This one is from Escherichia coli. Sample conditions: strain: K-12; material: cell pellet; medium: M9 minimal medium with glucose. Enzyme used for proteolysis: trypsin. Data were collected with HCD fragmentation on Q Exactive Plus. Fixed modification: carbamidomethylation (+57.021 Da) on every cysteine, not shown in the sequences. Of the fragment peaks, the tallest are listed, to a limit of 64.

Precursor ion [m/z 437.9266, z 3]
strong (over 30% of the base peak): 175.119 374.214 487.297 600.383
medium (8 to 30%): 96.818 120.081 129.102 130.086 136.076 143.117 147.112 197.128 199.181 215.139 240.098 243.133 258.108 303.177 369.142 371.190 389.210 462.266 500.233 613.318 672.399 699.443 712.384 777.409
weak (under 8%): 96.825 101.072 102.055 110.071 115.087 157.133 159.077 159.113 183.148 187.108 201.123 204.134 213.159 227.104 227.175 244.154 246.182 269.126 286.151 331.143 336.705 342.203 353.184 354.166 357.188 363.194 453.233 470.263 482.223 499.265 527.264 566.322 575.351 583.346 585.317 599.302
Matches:
1. LEQELVLLAQR	confident, 99%
Modified residues: none
Precursor mass error: +1.7 ppm
Matched intensity: 65%
From protein: Endoribonuclease YicC (yicC, P23839)
Position in protein: 201-211
Residues the ladder does not order: L1-E2
Matched peaks: 101.072 imm(Q), 102.055 imm(E), 175.119 y1, 199.181 LL-CO internal, 213.159 LV internal, 215.139 a2, 227.175 LL internal, 240.098 EQ-H2O internal, 243.133 b2, 244.154 y4++, 258.108 EQ internal, 286.151 y2-NH3, 303.177 y2, 342.203 ELV internal, 353.184 b3-H2O, 354.166 b3-NH3, 357.188 y3-NH3, 371.190 b3, 374.214 y3, 470.263 QELV internal, 482.223 b4-H2O, 487.297 y4, 500.233 b4, 600.383 y5, 613.318 b5, 699.443 y6, 712.384 b6